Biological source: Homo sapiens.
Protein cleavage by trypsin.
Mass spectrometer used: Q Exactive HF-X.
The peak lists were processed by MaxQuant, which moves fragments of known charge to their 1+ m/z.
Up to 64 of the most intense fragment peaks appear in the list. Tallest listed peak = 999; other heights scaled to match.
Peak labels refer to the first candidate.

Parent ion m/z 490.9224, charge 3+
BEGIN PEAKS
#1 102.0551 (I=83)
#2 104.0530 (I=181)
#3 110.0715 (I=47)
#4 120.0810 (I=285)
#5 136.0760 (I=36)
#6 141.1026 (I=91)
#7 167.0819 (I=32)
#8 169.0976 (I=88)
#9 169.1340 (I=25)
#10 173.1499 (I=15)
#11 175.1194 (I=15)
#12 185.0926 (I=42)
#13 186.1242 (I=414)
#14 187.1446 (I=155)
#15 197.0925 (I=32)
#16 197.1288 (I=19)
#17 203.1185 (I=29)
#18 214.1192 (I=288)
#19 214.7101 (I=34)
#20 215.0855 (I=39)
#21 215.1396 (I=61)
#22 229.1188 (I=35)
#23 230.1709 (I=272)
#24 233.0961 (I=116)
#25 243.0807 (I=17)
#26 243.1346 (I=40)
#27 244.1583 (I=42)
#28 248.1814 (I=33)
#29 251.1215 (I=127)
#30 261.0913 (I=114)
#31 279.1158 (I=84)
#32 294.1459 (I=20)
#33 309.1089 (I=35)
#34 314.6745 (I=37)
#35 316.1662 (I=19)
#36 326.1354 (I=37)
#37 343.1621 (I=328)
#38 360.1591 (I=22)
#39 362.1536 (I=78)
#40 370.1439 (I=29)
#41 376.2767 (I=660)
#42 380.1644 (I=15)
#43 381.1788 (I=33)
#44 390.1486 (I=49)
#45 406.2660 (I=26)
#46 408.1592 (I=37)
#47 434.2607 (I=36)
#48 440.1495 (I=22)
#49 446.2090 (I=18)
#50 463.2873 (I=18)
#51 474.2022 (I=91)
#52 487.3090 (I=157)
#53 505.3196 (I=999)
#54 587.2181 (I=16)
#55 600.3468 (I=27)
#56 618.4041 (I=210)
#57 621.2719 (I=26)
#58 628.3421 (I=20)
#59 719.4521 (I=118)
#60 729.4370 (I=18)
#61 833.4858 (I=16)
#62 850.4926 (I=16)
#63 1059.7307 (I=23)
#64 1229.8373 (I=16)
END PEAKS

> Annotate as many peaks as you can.
102.0551 is Imm-E | 104.0530 is Imm-M | 120.0810 is Imm-F | 186.1242 is a(2) | 187.1446 is internal TI-CO | 197.0925 is b(2)-NH3 | 197.1288 is internal TI-H2O | 214.1192 is b(2) | 215.0855 is internal MT-H2O | 215.1396 is internal TI | 229.1188 is internal VE | 230.1709 is tag ion | 233.0961 is internal MT | 243.0807 is internal EM-H2O | 243.1346 is internal IE | 244.1583 is y(2)-H2O++ | 251.1215 is internal MF-CO | 261.0913 is internal EM | 279.1158 is internal MF | 326.1354 is b(3)-NH3 | 343.1621 is b(3) | 360.1591 is internal VEM | 362.1536 is internal FMT-H2O | 376.2767 is y(1) | 380.1644 is internal FMT | 390.1486 is internal EMF-H2O | 408.1592 is internal EMF | 446.2090 is a(4) | 474.2022 is b(4) | 487.3090 is y(2)-H2O | 505.3196 is y(2) | 618.4041 is y(3) | 621.2719 is b(5) | 719.4521 is y(4) | 850.4926 is y(5)

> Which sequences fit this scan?
NVEMFMTIEK(tmt)
Conf.: almost certain
Could also be: -

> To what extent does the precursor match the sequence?
theoretical_mz=490.9226; error=-0.5 ppm.